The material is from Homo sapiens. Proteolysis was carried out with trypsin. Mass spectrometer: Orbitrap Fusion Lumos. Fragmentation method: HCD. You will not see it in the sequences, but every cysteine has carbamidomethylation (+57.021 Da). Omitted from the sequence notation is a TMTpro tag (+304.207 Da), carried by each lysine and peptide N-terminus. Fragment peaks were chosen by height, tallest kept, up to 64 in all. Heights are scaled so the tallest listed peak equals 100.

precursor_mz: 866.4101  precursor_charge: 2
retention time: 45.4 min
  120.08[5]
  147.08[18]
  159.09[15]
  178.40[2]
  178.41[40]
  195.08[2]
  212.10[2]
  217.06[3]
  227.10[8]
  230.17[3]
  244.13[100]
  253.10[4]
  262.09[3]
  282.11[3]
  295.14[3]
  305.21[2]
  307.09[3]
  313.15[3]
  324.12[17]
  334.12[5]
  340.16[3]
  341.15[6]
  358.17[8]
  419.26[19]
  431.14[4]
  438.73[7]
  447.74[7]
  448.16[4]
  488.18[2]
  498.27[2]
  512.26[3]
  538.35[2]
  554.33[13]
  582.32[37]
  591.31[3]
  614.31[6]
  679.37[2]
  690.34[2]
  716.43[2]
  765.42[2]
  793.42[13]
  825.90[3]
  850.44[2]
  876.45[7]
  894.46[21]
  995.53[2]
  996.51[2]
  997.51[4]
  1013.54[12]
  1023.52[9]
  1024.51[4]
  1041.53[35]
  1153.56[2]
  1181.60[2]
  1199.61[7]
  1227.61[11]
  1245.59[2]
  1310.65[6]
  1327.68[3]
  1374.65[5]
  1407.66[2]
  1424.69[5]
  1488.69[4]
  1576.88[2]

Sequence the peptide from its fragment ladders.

The 2+ precursor at m/z 866.4101 corresponds to a neutral mass of 1730.806 Da.

Reading the y ions from the C-terminus, with water plus a proton (19.018) as the start:
y1 147.08: +128.06 = Q
y2 244.13: +97.05 = P
y3 358.17: +114.04 = N
End of the y ladder to MH+: 1373.64 = an unread stretch

b ladder, starting at 1.007 for a proton, read from the N-terminus:
b1 419.26: +418.25 = N with the terminal +304.21
b2 582.32: +163.06 = Y
b3 679.37: +97.05 = P
b4 793.42: +114.05 = N
b5 894.46: +101.04 = T
b6 1041.53: +147.07 = F
b7 1227.61: +186.08 = W
b8 1374.65: +147.04 = M(+15.99)
b9 1488.69: +114.04 = N
Last b ion to MH+ minus water: 225.11 = a gap (could be P + Q, in either order)

Record: peptide NYPNTFWM(ox)NPQ, matched; mass 1730.805 Da, calculated.

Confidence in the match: confident, 99%
Peaks accounted for:
y1 147.08
y2 244.13
y3 358.17
b1 419.26
b2 582.32
b3 679.37
b4 793.42
b5 894.46
b6 1041.53
b7 1227.61
b8 1374.65
b9 1488.69
y2-17 227.10
y3-18 340.16
y3-17 341.15
y4-17 488.18
b5-18 876.45
b6-18 1023.52
b6-17 1024.51
b8-64 1310.65
b9-64 1424.69
a2 554.33
a4 765.42
a6 1013.54
a7 1199.61
int(PN) 212.10
int(M(ox)N) 262.09
int(PNT-18) 295.14
int(PNT) 313.15
int(WM(ox)) 334.12
int(WM(ox)N) 448.16
imm(F) 120.08
imm(W) 159.09
cleaved tag 305.21